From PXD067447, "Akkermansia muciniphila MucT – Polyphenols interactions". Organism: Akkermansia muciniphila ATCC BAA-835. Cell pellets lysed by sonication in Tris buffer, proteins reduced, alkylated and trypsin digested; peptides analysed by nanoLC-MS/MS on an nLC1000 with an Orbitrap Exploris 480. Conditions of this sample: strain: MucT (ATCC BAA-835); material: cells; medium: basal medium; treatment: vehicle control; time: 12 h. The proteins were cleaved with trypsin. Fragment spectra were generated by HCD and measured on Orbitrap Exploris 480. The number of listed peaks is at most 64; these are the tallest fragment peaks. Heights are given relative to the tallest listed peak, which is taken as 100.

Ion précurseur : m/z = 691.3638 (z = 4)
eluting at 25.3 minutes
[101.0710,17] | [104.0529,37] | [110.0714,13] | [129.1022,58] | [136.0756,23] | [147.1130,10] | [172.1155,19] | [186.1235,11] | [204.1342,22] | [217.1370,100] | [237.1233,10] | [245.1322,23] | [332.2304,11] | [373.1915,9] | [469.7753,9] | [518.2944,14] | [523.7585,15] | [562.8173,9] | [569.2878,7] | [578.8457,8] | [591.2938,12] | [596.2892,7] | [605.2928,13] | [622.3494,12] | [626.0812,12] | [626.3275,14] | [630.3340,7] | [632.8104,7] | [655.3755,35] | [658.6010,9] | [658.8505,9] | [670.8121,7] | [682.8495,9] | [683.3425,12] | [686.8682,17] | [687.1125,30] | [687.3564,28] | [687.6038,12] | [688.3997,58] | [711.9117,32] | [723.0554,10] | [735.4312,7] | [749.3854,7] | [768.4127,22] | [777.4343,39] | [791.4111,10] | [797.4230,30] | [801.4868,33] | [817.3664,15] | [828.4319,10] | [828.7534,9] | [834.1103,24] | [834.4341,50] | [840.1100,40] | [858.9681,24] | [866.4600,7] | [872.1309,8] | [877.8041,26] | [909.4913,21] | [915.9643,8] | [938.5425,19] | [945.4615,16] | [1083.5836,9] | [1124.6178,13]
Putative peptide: MLQSHGYKTYMIGKWHLGLGEKGK (firm, 99%)
Modifications: none; Chemical formula: C126H196N34O32S2; Bond coverage: 19 of 23; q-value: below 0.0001; From protein: Sulfatase (Amuc_0121, B2ULS2); Order not shown by the fragments: G6-Y7, G13-K14, G18-L19, G20-E21
Fragment annotation:
immonium Q	101.0710
immonium M	104.0529
immonium H	110.0714
y1-H2O	129.1022
immonium Y	136.0756
y1	147.1130
y2-H2O	186.1235
y2	204.1342
a2	217.1370
b2	245.1322
y3	332.2304
b3	373.1915
y9++	469.7753
y5	518.2944
b9++	523.7585
y10++	562.8173
b10-H2O++	596.2892
b10++	605.2928
y22++++	630.3340
y12++	655.3755
y23++++	658.6010
y23++++ isotope	658.8505
b11++	670.8121
parent-H2O++++	686.8682
parent-NH3++++	687.1125
y7	688.3997
y13++	711.9117
y20+++	768.4127
y14++	777.4343
y21+++	797.4230
y8	801.4868
b7	817.3664
y22+++	840.1100
y15++	858.9681
y23+++	877.8041
y16++	909.4913
y9	938.5425
b8	945.4615
y19++	1083.5836
y10	1124.6178